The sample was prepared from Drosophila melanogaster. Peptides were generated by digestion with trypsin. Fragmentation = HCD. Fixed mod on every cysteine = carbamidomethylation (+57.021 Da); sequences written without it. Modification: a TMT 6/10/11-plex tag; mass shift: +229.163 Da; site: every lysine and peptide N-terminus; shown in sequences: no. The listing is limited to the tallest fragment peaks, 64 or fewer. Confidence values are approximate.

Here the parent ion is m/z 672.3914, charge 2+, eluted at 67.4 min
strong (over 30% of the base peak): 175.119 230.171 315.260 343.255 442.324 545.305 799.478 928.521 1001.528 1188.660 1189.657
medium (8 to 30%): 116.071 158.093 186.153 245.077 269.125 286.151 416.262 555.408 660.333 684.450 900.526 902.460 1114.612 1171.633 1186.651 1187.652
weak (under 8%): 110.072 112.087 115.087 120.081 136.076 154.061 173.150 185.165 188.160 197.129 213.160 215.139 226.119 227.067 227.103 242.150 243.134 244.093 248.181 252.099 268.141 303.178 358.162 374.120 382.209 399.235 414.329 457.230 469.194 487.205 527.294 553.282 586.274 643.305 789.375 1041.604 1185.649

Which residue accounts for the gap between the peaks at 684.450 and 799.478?
The match is aspartate (D): gap 115.028, residue mass 115.027.

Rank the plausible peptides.
IVLEDELQR, 0.99

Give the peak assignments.
intact tag 230.171
b5 799.478
y1 175.119
y4 545.305
b1 343.255
b6 928.521
y8 1001.528
b2 442.324
a1 315.260
y3 416.262
b4 684.450
b3 555.408
y7 902.460
y2-NH3 286.151
y5 660.333
a6 900.526
int. ED 245.077
y1-NH3 158.093
int. LED 358.162
b7 1041.604
y6 789.375
imm(R-NH3) 112.087
y2 303.178
int. LEDE 487.205
int. LE 243.134
int. VL 213.160
int. LQ 242.150
a2 414.329
y5-NH3 643.305
int. EDE 374.120
int. VL-CO 185.165
y4-H2O 527.294
y3-NH3 399.235
int. LE-CO 215.139
int. ED-H2O 227.067
int. VLED 457.230